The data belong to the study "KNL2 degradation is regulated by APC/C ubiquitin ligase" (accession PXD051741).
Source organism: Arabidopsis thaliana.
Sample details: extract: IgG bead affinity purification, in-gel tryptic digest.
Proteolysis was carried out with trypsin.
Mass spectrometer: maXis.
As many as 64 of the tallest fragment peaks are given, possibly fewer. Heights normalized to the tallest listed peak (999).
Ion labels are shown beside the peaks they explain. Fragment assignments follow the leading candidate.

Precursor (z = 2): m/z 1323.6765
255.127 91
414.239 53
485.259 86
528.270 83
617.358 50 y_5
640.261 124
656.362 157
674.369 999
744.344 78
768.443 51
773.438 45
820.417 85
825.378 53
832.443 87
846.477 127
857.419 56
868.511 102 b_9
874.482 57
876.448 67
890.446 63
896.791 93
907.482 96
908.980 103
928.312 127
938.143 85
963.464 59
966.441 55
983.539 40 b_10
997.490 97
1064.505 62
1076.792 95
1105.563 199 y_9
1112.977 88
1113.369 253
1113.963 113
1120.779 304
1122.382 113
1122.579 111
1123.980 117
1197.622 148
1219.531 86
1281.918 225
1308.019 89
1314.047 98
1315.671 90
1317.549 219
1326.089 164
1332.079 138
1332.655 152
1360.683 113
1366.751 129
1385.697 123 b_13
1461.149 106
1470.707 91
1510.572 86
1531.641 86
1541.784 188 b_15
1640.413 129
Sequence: ITDGALVVVDC(+57.02)IEGVC(+57.02)VQTETVLR
Posterior probability: 90%
PTMs: carbamidomethylation on C11 and carbamidomethylation on C16; Formula: C112H192N30O39S2; Monoisotopic mass: 2645.3404 Da; Error: -0.8 ppm; Matched intensity: 10%; Cleavages seen: 5 of 23; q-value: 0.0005; Precursor neutral mass: 2645.338 Da